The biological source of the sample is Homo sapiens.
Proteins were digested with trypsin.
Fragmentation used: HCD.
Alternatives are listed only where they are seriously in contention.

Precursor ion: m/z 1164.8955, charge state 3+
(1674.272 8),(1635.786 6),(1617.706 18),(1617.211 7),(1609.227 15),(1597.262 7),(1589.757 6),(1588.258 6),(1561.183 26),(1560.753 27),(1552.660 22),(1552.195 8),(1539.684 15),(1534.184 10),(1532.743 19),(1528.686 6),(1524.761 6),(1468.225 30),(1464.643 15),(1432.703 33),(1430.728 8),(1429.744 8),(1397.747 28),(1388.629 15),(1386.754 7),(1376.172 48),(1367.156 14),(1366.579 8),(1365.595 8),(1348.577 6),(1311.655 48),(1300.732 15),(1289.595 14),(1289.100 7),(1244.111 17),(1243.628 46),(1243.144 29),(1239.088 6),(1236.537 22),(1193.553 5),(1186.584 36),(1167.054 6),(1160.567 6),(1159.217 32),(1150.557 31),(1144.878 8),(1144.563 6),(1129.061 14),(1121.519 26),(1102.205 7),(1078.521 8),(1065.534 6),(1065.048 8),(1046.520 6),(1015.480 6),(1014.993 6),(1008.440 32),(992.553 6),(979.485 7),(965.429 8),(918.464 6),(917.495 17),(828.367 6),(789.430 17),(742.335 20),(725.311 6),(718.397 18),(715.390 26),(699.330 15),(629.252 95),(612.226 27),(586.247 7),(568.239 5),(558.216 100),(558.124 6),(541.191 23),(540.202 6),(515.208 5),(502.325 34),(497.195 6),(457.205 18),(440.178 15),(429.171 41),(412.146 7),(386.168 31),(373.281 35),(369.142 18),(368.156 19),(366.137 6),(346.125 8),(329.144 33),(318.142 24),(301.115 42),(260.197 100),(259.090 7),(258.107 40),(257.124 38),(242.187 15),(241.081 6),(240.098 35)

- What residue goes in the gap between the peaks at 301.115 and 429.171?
  That is a gap of 128.056, so it matches glutamine (Q) (residue mass 128.059).

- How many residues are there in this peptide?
  Its length is 29 residues.

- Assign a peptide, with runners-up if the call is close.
  - (+43.01)-EQQEAIEHIDEVQNEIDRLNEQASEEILK, probability 99%

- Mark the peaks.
  y2 = 260.197, b4 = 558.216, b5 = 629.252, y23++ = 1376.172, y22++ = 1311.655, b2 = 301.115, b3 = 429.171, int(QE) = 258.107, int(QQ) = 257.124, y20++ = 1186.584, int(QE-H2O) = 240.098, y3 = 373.281, y4 = 502.325, int(QEA) = 329.144, y24++ = 1432.703, parent-NH3+++ = 1159.217, b8 = 1008.440, int(QQE) = 386.168, y25++ = 1468.225, y21++ = 1243.144, b5-NH3 = 612.226, b9 = 1121.519, y12++ = 715.390, b4-NH3 = 541.191, b10 = 1236.537, b6 = 742.335, y26++ = 1532.743, int(QQE-H2O) = 368.156, y6 = 718.397, int(QQEA) = 457.205, y8 = 917.495, y7 = 789.430, b12 = 1464.643, y2-H2O = 242.187, y19++ = 1129.061, y23-H2O++ = 1367.156, int(SEE) = 346.125, y12 = 1429.744, b11 = 1365.595, b26-NH3++ = 1552.195, int(EE) = 259.090, b3-NH3 = 412.146, b6-NH3 = 725.311, int(EE-H2O) = 241.081, b11-NH3 = 1348.577, y27-NH3++ = 1588.258, y10 = 1160.567, b4-H2O = 540.202, b19++ = 1167.054, y9 = 1046.520

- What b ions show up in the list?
  b2, b3, b4, b5, b6, b8, b9, b10, b11, b12 and b19.

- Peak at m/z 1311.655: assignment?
  m/z 1311.655 = y22++; the last 22 residues (HIDEVQNEIDRLNEQASEEILK), charge 2+.